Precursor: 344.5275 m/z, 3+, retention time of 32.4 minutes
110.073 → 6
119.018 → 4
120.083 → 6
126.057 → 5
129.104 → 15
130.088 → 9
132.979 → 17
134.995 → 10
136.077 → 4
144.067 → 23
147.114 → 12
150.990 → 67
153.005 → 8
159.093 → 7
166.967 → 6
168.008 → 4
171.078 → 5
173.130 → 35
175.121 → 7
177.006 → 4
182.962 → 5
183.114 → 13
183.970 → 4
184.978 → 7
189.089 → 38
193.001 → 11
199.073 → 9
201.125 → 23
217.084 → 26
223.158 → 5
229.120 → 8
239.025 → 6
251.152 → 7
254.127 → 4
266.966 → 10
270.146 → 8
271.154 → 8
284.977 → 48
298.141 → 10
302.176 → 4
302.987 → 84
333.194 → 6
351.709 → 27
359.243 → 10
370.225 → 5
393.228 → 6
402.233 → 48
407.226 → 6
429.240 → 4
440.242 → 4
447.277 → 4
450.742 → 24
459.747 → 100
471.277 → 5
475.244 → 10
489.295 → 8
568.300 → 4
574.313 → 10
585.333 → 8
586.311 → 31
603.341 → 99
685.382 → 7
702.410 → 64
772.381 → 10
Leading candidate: IDTVNRWK
Posterior probability: 99%
Modified residues: none; Theoretical neutral mass: 1030.5560 Da; Precursor error: +4.5 ppm; Matched intensity: 55%; Backbone bonds with an ion: 7 of 7; Protein's organism: Homo sapiens; Neutral mass: 1030.561 Da; Residues the ladder does not order: none
Matched peaks: 129.104: y1-H2O, 130.088: y1-NH3, 147.114: y1, 159.093: immonium W, 189.089: int(DT-CO), 199.073: int(DT-H2O), 201.125: a2, 217.084: int(DT), 229.120: b2, 271.154: int(NR), 302.176: y4++, 333.194: y2, 351.709: y5++, 370.225: int(VNR), 393.228: y6-H2O++, 402.233: y6++, 429.240: b4, 450.742: y7-H2O++, 459.747: y7++, 489.295: y3, 585.333: y4-H2O, 586.311: y4-NH3, 603.341: y4, 685.382: y5-NH3, 702.410: y5

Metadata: Source species: Homo sapiens. The proteins were cleaved with trypsin. MS/MS fragmentation: HCD.